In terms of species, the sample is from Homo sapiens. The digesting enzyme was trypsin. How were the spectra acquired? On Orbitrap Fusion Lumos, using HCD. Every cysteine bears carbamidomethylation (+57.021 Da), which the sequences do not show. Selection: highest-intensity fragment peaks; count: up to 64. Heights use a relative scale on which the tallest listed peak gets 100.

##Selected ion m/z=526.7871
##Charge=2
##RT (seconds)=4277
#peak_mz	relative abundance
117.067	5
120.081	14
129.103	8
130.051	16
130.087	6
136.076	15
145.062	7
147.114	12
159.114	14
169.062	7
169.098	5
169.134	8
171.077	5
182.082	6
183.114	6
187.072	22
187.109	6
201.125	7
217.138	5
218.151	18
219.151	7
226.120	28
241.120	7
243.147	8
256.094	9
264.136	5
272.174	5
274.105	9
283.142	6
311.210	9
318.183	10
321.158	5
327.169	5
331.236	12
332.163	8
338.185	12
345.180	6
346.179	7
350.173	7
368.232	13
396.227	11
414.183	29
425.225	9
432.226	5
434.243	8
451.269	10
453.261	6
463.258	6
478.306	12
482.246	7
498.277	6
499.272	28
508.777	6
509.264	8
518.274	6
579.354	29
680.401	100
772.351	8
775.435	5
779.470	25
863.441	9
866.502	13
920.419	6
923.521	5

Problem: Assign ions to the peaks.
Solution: 117.067 -> internal GS-28 | 120.081 -> Imm-F | 129.103 -> y1-18 | 130.087 -> y1-17 | 145.062 -> internal GS | 147.114 -> y1 | 159.114 -> internal SV-28 | 169.062 -> b2-18 | 169.098 -> internal SV-18 | 187.072 -> b2 | 187.109 -> internal SV | 201.125 -> y2-17 | 218.151 -> y2 | 256.094 -> b3-18 | 274.105 -> b3 | 331.236 -> y3 | 332.163 -> internal TTF-18 | 345.180 -> internal GSVT | 350.173 -> internal TTF | 453.261 -> y9-18(2+) | 463.258 -> internal TTFL | 478.306 -> y4 | 518.274 -> parent-17(2+) | 579.354 -> y5 | 680.401 -> y6 | 779.470 -> y7 | 866.502 -> y8 | 923.521 -> y9

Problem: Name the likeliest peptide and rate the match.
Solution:
* Q[+0.9840]GSVTTFLAK, 99%

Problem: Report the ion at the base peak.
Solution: m/z 680.401 = y6; the last 6 residues (TTFLAK), charge 1+.

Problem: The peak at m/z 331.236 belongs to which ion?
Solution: Identity of m/z 331.236: y3 - the last 3 residues (LAK), charge 1+.

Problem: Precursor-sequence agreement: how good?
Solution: Referenced to the computed m/z of 526.7848, the error is +4.4 ppm.